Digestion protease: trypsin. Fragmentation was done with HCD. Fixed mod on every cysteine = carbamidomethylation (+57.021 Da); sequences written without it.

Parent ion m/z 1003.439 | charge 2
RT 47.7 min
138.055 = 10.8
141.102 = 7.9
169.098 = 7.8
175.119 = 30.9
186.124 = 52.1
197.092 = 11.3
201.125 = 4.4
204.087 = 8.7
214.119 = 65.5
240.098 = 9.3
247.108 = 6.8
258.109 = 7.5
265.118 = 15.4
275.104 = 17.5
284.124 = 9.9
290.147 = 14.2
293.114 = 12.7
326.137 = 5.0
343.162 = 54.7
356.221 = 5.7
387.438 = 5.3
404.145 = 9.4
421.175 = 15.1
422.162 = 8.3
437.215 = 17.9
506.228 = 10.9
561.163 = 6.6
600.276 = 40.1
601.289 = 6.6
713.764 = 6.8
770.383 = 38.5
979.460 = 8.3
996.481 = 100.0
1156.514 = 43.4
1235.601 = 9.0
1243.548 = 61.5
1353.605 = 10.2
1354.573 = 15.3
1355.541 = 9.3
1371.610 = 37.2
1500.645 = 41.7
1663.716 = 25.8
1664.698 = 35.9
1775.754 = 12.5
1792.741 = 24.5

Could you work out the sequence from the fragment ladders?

Precursor record: m/z 1003.439 | charge 2+ | neutral mass 2004.863 Da.

Take water plus a proton (19.018) as the start and read the y series from the C-terminus:
y1 175.119: +156.101 = R
y2 290.147: +115.028 = D
y3 437.215: +147.068 = F
y4 600.276: +163.061 = Y
y6 770.383: +170.107 = a gap consistent with A + V, or G + L/I
y8 996.481: +226.098 = a gap consistent with E + P
y9 1156.514: +160.033 = C(+57.02)
y10 1243.548: +87.034 = S
y11 1371.610: +128.062 = Q
y12 1500.645: +129.035 = E
y13 1663.716: +163.071 = Y
y14 1792.741: +129.025 = E
Remaining mass between the last y ion and MH+: 213.13 = a gap consistent with G + R, or N + V

b ladder from the N-terminus, baseline proton = 1.007:
b2 214.119: +213.112 = a gap consistent with G + R, or N + V
b3 343.162: +129.043 = E
b4 506.228: +163.066 = Y

So far the sequence reads <213.112>EYEQSC<226.098><170.107>YFDR, with masses in place of the unread parts.

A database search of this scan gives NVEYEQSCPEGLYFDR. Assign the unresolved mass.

213.112 Da is NV, whose residues add up to 213.111.
226.098 Da is PE, whose residues add up to 226.095.
170.107 Da is GL, whose residues add up to 170.106.
Its calculated mass is 2004.852 Da, and the precursor gives 2004.863.

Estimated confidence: very high
Fragment annotation: 175.119 is y1+, 186.124 is a2+, 197.092 is b2-NH3+, 214.119 is b2+, 240.098 is internal EQ-H2O, 258.109 is internal EQ, 265.118 is internal EY-CO, 275.104 is internal EY-H2O, 284.124 is internal PEG, 290.147 is y2+, 293.114 is internal EY, 326.137 is b3-NH3+, 343.162 is b3+, 421.175 is internal YEQ, 437.215 is y3+, 506.228 is b4+, 600.276 is y4+, 770.383 is y6+, 979.460 is y8-NH3+, 996.481 is y8+, 1156.514 is y9+, 1243.548 is y10+, 1353.605 is y11-H2O+, 1354.573 is y11-NH3+, 1371.610 is y11+, 1500.645 is y12+, 1663.716 is y13+, 1792.741 is y14+